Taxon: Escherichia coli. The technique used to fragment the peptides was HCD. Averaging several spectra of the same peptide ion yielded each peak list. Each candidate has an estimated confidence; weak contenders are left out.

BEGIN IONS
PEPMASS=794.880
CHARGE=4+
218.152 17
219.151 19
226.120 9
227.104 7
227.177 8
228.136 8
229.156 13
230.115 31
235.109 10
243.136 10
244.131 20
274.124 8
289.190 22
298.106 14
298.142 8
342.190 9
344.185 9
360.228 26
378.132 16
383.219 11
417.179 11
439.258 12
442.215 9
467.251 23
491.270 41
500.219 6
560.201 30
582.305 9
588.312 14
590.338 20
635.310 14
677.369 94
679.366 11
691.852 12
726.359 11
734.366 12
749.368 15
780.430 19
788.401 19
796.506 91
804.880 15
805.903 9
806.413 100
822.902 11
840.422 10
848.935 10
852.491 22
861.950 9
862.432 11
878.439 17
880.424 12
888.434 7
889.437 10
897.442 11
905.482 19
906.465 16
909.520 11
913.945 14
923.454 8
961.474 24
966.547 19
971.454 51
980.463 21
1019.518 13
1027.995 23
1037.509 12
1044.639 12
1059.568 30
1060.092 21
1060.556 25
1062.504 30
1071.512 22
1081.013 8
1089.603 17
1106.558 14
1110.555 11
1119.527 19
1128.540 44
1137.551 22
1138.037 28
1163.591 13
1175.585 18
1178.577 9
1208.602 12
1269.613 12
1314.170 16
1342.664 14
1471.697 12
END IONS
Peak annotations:
218.152 y2
289.190 y3
360.228 y4
491.270 y5
590.338 y6
677.369 y7
806.413 y8
905.482 y9
1019.518 y10
1106.558 y11
749.368 y26^4
298.106 b3
560.201 b5
1471.697 b12
804.880 b13^2
788.401 y8-H2O
274.124 int. MAA
378.132 int. DFD
Candidates:
1. E(-18.01)ADFDILEWRVDHYADLSNVESVMAAAK, almost certain
Elemental formula: C141H210N36O46S
Calculated mass: 3175.4921 Da
Protein: 3-dehydroquinate dehydratase (aroD, P05194)
Location: 39-66